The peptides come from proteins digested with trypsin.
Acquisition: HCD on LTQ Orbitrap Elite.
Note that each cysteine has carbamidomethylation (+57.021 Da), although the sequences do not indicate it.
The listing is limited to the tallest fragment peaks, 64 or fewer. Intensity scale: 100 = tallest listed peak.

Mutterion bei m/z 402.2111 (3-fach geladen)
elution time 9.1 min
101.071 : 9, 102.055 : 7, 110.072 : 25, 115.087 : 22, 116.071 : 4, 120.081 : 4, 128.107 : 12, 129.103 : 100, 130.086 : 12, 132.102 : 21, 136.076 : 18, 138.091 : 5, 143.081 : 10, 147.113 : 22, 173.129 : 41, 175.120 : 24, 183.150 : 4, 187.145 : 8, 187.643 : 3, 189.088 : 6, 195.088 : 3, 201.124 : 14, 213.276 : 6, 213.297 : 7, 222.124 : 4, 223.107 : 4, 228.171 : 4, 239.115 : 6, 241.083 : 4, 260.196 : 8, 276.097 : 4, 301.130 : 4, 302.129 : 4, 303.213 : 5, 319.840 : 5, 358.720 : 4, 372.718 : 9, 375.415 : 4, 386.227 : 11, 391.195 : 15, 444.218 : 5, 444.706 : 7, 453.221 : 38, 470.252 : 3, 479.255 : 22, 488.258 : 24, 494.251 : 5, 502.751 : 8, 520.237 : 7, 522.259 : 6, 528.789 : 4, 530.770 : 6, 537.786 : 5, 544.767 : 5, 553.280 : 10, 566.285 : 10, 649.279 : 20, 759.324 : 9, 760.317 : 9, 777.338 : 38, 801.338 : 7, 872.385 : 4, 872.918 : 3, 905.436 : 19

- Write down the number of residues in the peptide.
  10 residues.

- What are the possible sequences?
  VTVKQEETDR
Probability correct: 0.99

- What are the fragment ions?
  175.120 y(1), 391.195 y(3), 520.237 y(4), 649.279 y(5), 777.338 y(6), 905.436 y(7), 453.221 y(7) 2+, 502.751 y(8) 2+, 553.280 y(9) 2+, 201.124 b(2), 759.324 y(6)-H2O, 760.317 y(6)-NH3, 444.218 y(7)-H2O 2+, 444.706 y(7)-NH3 2+, 544.767 y(9)-NH3 2+, 173.129 a(2), 101.071 imm Q, 102.055 imm E

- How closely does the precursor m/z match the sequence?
  The m/z calculates to 402.2105, so the error is +1.6 ppm.

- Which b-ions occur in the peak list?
  b2.

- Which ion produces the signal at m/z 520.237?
  m/z 520.237 is assigned as y(4), that is, the last 4 residues (ETDR), charge 1+.